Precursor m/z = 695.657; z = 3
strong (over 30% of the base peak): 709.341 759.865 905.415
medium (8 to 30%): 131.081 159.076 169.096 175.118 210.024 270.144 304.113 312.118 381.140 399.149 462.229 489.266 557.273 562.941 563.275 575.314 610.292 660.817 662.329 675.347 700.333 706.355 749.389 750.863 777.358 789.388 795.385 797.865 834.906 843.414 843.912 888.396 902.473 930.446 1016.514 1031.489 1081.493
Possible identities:
1) [-17.0265]-QEASPATPTSTTSHMLASER | 0.99
PTMs: cyclisation to pyroglutamate on the N-terminus | Share of listed intensity explained: 62% | Cleavages seen: 14 of 19 | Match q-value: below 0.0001 | From protein: Interferon-activable protein 205-A (Ifi205a, Q8CGE8) | Residues: 100-119 | Organism: Mus musculus | Measured neutral mass: 2083.949 Da
Annotation:
131.081,AS-CO internal
159.076,AS internal
169.096,PA internal
175.118,y1
270.144,PAT internal
312.118,b3
381.140,b4-H2O
399.149,b4
462.229,y4
575.314,y5
610.292,y11(2+)
660.817,y12(2+)
700.333,y13-H2O(2+)
706.355,y6
709.341,y13(2+)
750.863,y14-H2O(2+)
759.865,y14(2+)
795.385,y15(2+)
834.906,y16-H2O(2+)
843.414,y7
843.912,y16(2+)
930.446,y8
1031.489,y9

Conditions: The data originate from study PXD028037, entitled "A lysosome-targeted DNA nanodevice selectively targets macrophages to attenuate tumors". The sample originates from Mus musculus. Peptides were generated by digestion with trypsin. Run on Orbitrap Fusion Lumos, fragmented with HCD.